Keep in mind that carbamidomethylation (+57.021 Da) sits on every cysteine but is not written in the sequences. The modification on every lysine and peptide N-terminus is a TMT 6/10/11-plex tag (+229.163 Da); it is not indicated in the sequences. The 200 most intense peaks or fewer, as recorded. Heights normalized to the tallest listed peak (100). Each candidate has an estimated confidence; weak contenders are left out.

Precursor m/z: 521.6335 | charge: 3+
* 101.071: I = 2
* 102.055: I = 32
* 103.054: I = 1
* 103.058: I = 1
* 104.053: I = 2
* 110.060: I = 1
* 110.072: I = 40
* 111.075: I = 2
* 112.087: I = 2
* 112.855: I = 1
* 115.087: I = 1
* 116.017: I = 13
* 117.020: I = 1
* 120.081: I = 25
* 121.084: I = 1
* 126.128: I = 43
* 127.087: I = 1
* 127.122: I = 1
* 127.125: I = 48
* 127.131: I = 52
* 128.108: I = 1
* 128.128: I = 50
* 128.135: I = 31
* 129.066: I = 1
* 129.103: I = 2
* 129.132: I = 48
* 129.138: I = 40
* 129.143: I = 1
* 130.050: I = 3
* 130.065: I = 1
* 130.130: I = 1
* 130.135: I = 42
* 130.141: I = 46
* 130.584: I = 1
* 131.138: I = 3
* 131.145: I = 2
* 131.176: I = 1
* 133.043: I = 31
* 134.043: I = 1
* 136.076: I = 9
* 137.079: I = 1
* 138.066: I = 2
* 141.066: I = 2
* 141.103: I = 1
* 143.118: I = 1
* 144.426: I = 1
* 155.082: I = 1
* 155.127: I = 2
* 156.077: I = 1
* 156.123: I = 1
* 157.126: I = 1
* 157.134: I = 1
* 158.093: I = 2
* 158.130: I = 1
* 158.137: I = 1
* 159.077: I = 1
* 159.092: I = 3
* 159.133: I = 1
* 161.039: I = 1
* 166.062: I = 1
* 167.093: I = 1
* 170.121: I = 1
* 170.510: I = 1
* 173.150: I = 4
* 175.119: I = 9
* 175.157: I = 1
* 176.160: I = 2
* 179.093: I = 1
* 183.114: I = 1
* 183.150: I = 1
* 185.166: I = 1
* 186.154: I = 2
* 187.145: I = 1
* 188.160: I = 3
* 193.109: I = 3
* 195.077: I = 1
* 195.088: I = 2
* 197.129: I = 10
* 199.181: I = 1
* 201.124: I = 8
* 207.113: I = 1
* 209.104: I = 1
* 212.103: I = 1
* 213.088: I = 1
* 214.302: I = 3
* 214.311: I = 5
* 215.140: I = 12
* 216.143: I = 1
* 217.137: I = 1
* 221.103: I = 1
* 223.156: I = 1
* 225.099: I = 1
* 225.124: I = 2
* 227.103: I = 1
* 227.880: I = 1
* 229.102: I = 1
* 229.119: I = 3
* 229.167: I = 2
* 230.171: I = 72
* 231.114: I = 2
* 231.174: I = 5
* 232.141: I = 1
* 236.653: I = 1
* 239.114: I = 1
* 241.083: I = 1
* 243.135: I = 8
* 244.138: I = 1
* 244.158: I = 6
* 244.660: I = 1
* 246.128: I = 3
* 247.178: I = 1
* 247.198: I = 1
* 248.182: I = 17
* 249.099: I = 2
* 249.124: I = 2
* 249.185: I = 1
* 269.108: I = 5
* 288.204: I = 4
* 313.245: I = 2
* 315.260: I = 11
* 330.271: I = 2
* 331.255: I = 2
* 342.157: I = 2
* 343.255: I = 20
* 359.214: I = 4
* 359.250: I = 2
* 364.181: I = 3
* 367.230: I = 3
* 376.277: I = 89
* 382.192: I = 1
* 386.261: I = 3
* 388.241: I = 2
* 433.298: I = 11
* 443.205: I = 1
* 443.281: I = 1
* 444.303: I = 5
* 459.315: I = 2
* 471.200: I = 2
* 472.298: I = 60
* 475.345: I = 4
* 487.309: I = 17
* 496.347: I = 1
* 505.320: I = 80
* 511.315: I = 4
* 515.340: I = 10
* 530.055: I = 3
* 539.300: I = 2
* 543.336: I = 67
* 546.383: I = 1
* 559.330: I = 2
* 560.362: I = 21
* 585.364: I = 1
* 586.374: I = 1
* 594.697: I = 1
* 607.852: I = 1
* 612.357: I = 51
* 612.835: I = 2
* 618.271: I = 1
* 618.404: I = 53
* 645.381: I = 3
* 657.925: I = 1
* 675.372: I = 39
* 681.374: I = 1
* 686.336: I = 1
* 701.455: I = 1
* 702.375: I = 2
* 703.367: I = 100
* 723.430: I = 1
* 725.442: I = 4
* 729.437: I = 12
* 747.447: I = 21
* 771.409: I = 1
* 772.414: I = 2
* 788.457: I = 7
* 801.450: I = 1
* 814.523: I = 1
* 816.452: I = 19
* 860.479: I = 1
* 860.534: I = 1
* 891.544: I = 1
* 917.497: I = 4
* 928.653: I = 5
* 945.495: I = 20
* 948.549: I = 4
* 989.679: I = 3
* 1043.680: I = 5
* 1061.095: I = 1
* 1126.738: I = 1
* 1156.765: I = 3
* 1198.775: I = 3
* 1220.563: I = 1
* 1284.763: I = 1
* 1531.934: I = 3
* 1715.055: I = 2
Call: IEACIELEK (very strong, 99%)
Calculated mass: 1561.8791 Da
Mass error: -0.3 ppm
Backbone bonds with an ion: 8 of 8
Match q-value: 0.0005
Source protein: Centromere protein F (CENPF, P49454)
Location: 1822-1830
Organism: Homo sapiens
Residues whose order the peaks leave open: none
Matched peaks: 703.37 -> b4; 376.28 -> y1; 505.32 -> y2; 230.17 -> tag ion; 543.34 -> b3; 472.30 -> b2; 618.40 -> y3; 127.13 -> reporter ion; 128.13 -> reporter ion; 127.13 -> reporter ion; 129.13 -> reporter ion; 130.14 -> reporter ion; 126.13 -> reporter ion; 130.14 -> reporter ion; 129.14 -> reporter ion; 675.37 -> a4; 102.06 -> imm. E; 128.14 -> reporter ion; 133.04 -> imm. C(cam); 747.45 -> y4; 945.50 -> b6; 343.26 -> b1; 816.45 -> b5; 487.31 -> y2-18; 215.14 -> internal IE-28; 729.44 -> y4-18; 315.26 -> a1; 515.34 -> a3; 243.14 -> internal IE; 788.46 -> a5; 244.16 -> y2-18^2; 231.17 -> tag ion 13C; 444.30 -> a2; 917.50 -> a6; 131.14 -> reporter ion; 359.25 -> y1-17; 225.12 -> internal IE-18; 131.15 -> reporter ion; 244.66 -> y2-18^2 13C; 103.06 -> imm. E 13C; 860.53 -> y5; 127.12 -> reporter ion; 216.14 -> internal IE-28 13C; 129.14 -> reporter ion; 130.13 -> reporter ion; 244.14 -> internal IE 13C

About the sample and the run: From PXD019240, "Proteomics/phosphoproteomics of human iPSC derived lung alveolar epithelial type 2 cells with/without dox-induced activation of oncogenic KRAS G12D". The analysed material came from Homo sapiens. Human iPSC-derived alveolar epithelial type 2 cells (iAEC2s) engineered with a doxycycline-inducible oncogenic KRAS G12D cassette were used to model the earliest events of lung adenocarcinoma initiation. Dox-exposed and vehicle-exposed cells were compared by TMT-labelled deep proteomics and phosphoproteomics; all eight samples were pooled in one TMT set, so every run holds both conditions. Recorded for this sample: strain: iPSC line with NKX2-1 GFP and SFTPC tdTomato reporters; material: iPSC-derived alveolar epithelial type 2 cells; genotype: doxycycline-inducible KRAS G12D in AAVS1; extract: whole proteome; tmt mix: doxycycline vs vehicle. For digestion, trypsin was used. Measured on Q Exactive HF-X. Note that fragments of known charge are reported as if singly charged.